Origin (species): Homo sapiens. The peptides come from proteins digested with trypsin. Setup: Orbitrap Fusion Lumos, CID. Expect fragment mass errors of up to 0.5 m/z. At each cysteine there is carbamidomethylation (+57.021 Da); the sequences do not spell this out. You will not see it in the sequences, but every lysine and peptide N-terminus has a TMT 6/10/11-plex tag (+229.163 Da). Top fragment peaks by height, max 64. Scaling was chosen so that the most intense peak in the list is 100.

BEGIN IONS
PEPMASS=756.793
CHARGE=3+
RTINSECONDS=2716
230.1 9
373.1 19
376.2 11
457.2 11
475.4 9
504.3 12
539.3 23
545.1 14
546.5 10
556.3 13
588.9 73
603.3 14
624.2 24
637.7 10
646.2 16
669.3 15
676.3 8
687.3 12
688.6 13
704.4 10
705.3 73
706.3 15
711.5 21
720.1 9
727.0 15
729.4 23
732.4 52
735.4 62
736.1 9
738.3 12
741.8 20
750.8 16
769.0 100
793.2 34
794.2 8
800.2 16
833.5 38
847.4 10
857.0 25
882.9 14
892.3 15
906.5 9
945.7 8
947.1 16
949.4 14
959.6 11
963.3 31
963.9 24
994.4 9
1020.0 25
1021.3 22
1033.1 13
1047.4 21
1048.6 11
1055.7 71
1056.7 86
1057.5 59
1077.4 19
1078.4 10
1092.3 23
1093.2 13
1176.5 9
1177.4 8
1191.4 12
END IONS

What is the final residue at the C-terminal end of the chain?
Lysine (K).

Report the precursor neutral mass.
2267.357 Da, obtained as 3 × (m/z − 1.00728).

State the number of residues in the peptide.
Residue count: 13.

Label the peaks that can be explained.
- y1+, 376.2
- y2+, 504.3
- y3+, 603.3
- y4+, 732.4
- y5+, 847.4
- y6+, 994.4
- y7++, 676.3
- y8++, 727.0
- y10++, 857.0
- y11++, 906.5
- y12++, 963.3
- b2+, 457.2
- b3+, 556.3
- b4+, 669.3
- b8++, 711.5
- b9++, 769.0
- b10++, 833.5
- b11++, 882.9
- b12++, 947.1
- b3-NH3+, 539.3
- precursor-H2O+++, 750.8

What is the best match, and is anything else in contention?
LNVIFTKFDEVQK (confidence 99%)